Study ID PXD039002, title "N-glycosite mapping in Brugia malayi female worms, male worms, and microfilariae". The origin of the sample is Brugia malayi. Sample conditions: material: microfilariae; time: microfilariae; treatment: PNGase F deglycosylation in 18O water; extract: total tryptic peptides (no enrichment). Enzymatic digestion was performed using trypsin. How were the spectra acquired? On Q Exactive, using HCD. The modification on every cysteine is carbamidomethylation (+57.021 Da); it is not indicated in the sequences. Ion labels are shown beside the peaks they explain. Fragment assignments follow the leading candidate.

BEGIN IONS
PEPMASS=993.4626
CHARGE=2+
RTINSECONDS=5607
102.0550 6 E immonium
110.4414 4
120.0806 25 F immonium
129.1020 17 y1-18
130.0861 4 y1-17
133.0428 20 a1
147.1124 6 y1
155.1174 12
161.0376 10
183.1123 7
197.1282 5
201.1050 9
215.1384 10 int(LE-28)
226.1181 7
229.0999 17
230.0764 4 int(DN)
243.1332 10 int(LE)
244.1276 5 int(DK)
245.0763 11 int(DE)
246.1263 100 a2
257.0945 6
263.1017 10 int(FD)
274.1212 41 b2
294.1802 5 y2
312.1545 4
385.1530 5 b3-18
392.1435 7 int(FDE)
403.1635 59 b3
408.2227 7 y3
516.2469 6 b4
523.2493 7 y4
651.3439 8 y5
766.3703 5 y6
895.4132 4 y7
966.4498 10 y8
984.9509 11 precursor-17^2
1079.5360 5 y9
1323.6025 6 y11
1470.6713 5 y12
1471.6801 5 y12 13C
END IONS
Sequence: CLELFDEIAEDKDNFK 99%
Calculated mass: 1984.9088 Da | Intensity explained: 84% | Bonds covered: 13 of 15 | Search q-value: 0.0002 | Source protein: Heat shock protein 90 (bma-hsp-90, A0A0H5S7Y7) | Species: Brugia malayi | Neutral mass: 1984.911 Da | Stretches of unproven order: C1-L2, D6-E7